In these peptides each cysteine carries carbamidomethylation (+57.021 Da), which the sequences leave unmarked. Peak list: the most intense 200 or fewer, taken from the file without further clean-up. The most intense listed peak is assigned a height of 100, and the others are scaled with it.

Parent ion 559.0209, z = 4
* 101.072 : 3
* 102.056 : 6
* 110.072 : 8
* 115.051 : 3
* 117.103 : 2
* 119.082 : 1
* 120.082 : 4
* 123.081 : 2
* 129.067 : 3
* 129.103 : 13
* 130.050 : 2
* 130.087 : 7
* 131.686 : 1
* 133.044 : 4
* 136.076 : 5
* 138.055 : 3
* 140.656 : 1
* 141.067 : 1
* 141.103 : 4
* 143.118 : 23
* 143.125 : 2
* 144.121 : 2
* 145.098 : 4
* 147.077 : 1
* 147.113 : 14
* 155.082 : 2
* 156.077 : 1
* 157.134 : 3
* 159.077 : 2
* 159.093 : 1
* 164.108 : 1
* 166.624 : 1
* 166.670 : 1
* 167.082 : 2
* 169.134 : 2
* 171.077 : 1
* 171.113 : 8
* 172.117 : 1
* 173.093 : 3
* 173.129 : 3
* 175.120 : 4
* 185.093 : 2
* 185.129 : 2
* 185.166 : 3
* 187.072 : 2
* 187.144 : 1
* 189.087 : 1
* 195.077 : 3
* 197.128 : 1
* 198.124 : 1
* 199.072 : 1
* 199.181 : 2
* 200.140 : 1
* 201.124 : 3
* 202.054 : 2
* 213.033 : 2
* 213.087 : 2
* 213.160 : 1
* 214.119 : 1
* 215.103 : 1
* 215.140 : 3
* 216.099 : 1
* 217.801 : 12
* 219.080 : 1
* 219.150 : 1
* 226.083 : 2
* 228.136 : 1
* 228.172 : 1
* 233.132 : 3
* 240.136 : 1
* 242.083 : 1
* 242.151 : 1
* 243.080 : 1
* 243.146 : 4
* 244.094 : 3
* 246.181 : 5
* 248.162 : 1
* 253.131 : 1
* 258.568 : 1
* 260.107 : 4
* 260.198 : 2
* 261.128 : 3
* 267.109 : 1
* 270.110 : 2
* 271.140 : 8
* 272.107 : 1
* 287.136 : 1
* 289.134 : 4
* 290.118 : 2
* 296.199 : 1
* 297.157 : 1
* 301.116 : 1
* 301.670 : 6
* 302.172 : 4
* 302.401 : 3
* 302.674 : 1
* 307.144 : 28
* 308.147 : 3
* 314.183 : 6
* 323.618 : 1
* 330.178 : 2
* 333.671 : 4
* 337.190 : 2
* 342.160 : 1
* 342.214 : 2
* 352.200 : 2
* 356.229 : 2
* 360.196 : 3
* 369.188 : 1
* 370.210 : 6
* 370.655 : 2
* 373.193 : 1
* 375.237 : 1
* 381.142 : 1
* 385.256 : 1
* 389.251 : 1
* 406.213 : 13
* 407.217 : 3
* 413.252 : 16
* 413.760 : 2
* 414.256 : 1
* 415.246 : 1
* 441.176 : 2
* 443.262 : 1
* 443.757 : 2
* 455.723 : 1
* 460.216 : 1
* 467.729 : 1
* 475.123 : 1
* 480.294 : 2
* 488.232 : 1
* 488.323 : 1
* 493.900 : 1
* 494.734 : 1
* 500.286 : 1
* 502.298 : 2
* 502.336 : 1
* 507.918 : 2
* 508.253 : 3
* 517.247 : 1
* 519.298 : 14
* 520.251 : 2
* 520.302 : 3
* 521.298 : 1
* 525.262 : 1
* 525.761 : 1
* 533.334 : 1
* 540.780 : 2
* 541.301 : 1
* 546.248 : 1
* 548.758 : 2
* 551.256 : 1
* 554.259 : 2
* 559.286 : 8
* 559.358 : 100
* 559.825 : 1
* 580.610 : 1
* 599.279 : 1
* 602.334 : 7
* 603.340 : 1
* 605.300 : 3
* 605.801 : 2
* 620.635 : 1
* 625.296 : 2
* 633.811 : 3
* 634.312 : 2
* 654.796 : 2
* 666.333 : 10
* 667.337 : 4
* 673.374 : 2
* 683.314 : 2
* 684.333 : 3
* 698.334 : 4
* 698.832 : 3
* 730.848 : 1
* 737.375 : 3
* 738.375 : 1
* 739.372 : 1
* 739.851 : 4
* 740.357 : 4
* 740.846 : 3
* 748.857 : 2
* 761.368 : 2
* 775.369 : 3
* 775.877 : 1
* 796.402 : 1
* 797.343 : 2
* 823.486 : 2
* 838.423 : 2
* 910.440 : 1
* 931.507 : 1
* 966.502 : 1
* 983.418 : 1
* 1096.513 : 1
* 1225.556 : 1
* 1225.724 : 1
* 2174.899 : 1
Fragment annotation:
  307.144 y2
  143.118 a2
  413.252 b3
  519.298 y4
  147.113 y1
  129.103 y1-18
  406.213 y3
  666.333 y5
  110.072 imm H
  171.113 b2
  130.087 y1-17
  602.334 y5-64
  102.056 imm E
  301.670 y5-64(2+)
  698.334 b12(2+)
  667.337 y5+i
  740.357 b13-18(2+)+i
  145.098 internal TA-28
  133.044 imm C(cam)
  260.107 internal VC
  739.851 b13-18(2+)
  333.671 y5(2+)
  302.172 y5-64(2+)+i
  289.134 y2-18
  698.832 b12(2+)+i
  605.300 b10(2+)
  737.375 y6
  520.302 y4+i
  173.093 internal TA
  360.196 internal M(ox)LV
  261.128 internal M(ox)L
  244.094 internal NE
  308.147 y2+i
  407.217 y3+i
  633.811 b11(2+)
  775.369 b14-18(2+)
  233.132 internal M(ox)L-28
  185.166 internal LV-28
  187.072 internal EG
  290.118 y2-17
  748.857 b13(2+)
  625.296 b11-17(2+)
  155.082 internal TA-18
  605.801 b10(2+)+i
  634.312 b11(2+)+i
  144.121 a2+i
  337.190 y6-64(2+)
  540.780 b9(2+)
  441.176 internal SSEH
  342.214 internal VK(gg)
  159.077 internal EG-28
  838.423 y7
  330.178 internal K(gg)S
  226.083 internal NE-18
  673.374 y6-64
  228.136 internal IN
  369.188 y6(2+)
  385.256 a3
  200.140 internal IN-28
  738.375 y6+i
  603.340 y5-64+i
  216.099 internal NE-28
  739.372 y6+2i
  966.502 b8
  373.193 internal LVC
  414.256 b3+i
  219.080 internal AM(ox)
  500.286 b4
  198.124 b3-18(2+)
  267.109 internal EH
  775.877 b14-18(2+)+i
  213.160 internal LV
  301.116 internal NEG
  172.117 b2+i
  302.674 y5-64(2+)+2i
Rank 1: AVK(gg)SSEHINEGETAM(ox)LVCK 99%
Intensity explained: 48% | Bond coverage: 14 of 18 | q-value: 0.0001 | Protein: Basigin (BSG, P35613) | Protein positions: 225-243 | Protein's organism: Homo sapiens | Precursor neutral mass: 2232.054 Da

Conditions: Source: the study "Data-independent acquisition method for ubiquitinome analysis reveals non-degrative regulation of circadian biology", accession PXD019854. Species sampled: Homo sapiens. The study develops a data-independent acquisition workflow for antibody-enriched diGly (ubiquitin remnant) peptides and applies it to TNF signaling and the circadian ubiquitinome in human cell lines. The sample: strain: U2OS; material: cells; treatment: MG132 (proteasome inhibitor); dose: 10 µM; time: 4 h; medium: DMEM with 10% fetal bovine serum; extract: diGly (K-ε-GG) antibody enrichment; fraction: pool P1. The peptides result from digestion with trypsin. For these measurements the instrument was Q Exactive and fragmentation was done by HCD.